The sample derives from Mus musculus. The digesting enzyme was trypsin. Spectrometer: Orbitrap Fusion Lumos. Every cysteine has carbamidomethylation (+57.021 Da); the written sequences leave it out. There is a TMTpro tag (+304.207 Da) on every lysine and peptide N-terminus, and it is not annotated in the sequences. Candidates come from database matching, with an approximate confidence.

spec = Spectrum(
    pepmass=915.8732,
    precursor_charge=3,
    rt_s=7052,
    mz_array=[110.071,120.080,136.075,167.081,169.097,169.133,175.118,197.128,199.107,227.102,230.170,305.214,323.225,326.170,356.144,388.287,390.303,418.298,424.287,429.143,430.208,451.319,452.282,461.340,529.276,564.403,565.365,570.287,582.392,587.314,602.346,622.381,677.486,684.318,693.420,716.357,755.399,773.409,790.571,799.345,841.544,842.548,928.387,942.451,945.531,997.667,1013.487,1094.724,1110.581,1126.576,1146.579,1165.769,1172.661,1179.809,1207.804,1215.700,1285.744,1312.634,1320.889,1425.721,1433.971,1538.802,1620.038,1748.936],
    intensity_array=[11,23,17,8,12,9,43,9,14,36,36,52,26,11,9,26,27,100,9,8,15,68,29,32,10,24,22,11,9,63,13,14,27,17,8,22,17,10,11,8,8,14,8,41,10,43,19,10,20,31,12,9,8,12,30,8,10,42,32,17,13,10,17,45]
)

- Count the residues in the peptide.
  Residue count: 19.

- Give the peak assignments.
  {"Imm-F": 120.080, "int AP": 169.097, "y1": 175.118, "int PE-CO": 199.107, "int PE": 227.102, "whole tag": 305.214, "int PEE": 356.144, "a1": 424.287, "b1": 452.282, "b2": 565.365, "y5-NH3": 570.287, "y5": 587.314, "y6": 716.357, "y8": 942.451, "b3": 997.667, "y9": 1013.487, "b4": 1094.724, "y10": 1126.576, "a5": 1179.809, "b5": 1207.804, "y12": 1312.634, "b6": 1320.889, "y13": 1425.721, "b7": 1433.971, "y14": 1538.802, "b9": 1620.038, "y16": 1748.936}

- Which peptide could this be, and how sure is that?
  FLKPLLIGELAPEEPSLDR
Posterior probability: 99%